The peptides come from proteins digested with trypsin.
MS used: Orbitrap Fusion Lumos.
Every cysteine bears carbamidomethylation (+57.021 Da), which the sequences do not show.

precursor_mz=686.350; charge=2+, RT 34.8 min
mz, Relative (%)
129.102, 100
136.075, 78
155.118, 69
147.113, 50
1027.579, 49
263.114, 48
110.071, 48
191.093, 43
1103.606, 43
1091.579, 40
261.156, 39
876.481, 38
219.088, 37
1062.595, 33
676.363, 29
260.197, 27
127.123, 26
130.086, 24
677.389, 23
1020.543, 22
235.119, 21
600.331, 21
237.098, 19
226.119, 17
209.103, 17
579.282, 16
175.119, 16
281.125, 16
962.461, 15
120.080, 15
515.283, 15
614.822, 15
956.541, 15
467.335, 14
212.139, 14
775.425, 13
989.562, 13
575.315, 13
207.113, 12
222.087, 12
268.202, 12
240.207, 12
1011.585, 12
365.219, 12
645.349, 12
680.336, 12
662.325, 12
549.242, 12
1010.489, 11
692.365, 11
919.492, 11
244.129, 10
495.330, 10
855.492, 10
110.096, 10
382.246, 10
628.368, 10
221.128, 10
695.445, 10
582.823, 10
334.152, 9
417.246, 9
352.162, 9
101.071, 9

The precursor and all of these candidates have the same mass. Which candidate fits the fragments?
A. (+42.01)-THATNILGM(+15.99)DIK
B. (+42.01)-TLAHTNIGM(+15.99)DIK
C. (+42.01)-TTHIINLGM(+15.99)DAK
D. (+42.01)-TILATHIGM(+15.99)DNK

Answer: A
b and y ions matched in the spectrum: 11 for A, 6 for B, 2 for C and 3 for D.

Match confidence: good, 90%
Fragment matches: y1 (147.11) | y2 (260.20) | y5 (579.28) | y6 (692.37) | y8 (919.49) | y9 (1020.54) | y10 (1091.58) | y11^2 (614.82) | b2 (281.13) | b3 (352.16) | b6 (680.34) | y1-18 (129.10) | y1-17 (130.09) | y5-64 (515.28) | y6-64 (628.37) | y8-64 (855.49) | y9-64 (956.54) | y10-64 (1027.58) | y11-64^2 (582.82) | b2-18 (263.11) | b3-18 (334.15) | b5-18 (549.24) | b6-18 (662.33) | imm H (110.07)